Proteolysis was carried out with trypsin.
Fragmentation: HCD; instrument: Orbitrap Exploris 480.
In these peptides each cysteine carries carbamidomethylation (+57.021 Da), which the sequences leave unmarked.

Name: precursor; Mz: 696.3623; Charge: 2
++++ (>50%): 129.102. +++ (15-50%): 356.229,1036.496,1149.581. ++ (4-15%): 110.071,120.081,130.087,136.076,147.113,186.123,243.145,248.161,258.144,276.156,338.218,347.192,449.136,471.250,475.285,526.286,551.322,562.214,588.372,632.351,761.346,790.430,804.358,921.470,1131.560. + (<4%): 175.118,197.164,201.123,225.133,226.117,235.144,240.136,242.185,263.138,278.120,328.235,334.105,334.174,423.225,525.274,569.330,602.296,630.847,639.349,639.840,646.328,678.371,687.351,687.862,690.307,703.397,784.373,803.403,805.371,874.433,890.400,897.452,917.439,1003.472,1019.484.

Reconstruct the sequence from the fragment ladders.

At charge 2+, a precursor m/z of 696.3623 gives a neutral mass of 1390.710 Da.

y ions, from the C-terminus, starting at water plus a proton (19.018):
y1 147.113: +128.095 = K
y2 276.156: +129.043 = E
y3 347.192: +71.036 = A
y4 475.285: +128.093 = K
y5 588.372: +113.087 = L/I
y6 703.397: +115.025 = D
y7 790.430: +87.033 = S
y8 921.470: +131.040 = M
y9 1036.496: +115.026 = D
y10 1149.581: +113.085 = L/I
Last y ion to whole peptide (MH+): 242.14 = a gap that fits E + L/I, or K + N (order open)

From a start of one proton (1.007), the b ions read from the N-terminal end:
b? 243.145: +242.138 = a gap that fits E + L/I, or K + N (order open)
b? 356.229: +113.084 = L/I
b? 471.250: +115.021 = D
b? 602.296: +131.046 = M
b? 804.358: +202.062 = a gap that fits A + M, or D + S (order open)
b? 917.439: +113.081 = L/I

Result: <242.138>LDMSDLKAEK, incomplete where a mass is shown. Read L as L or I.

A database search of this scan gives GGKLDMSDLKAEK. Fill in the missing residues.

242.138 Da is GGK, whose residues add up to 242.138.
Calculated mass 1390.713 Da; observed 1390.710 Da.

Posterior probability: 99%
Peak identities: {"129.102": "y1-H2O", "130.087": "y1-NH3", "147.113": "y1", "186.123": "int(GK)", "225.133": "b3-H2O", "226.117": "b3-NH3", "242.185": "int(KL)", "243.145": "b3", "258.144": "y2-H2O", "276.156": "y2", "328.235": "a4", "334.105": "int(DMS)", "338.218": "b4-H2O", "347.192": "y3", "356.229": "b4", "449.136": "int(DMSD)", "471.250": "b5", "475.285": "y4", "588.372": "y5", "602.296": "b6", "687.351": "p-H2O++", "703.397": "y6", "790.430": "y7", "804.358": "b8", "917.439": "b9", "921.470": "y8", "1036.496": "y9", "1131.560": "y10-H2O", "1149.581": "y10"}